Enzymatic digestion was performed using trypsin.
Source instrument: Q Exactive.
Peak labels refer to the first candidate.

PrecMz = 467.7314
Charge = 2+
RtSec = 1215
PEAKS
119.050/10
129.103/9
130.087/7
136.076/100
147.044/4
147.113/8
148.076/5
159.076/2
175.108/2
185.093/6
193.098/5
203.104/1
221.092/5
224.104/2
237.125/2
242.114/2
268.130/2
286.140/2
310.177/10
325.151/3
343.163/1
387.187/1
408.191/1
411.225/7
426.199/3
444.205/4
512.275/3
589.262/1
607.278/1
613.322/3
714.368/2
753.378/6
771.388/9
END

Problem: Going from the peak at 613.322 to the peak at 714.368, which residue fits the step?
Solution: Here the gap is 101.046, a match for threonine (T) with its residue mass of 101.048.

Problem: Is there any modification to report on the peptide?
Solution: None to report.

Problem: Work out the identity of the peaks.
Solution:
  136.076 Imm-Y
  310.177 y2
  771.388 y7
  129.103 y1-18
  147.113 y1
  411.225 y3
  130.087 y1-17
  753.378 y7-18
  185.093 internal TT-18
  221.092 b2
  193.098 a2
  512.275 y4
  613.322 y5
  714.368 y6
  175.108 internal TT-28
  159.076 internal GT
  607.278 b6-18
  203.104 internal TT

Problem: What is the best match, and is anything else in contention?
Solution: YGTTTTYK
ID confidence: very strong, 99%

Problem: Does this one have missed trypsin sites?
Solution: No missed sites.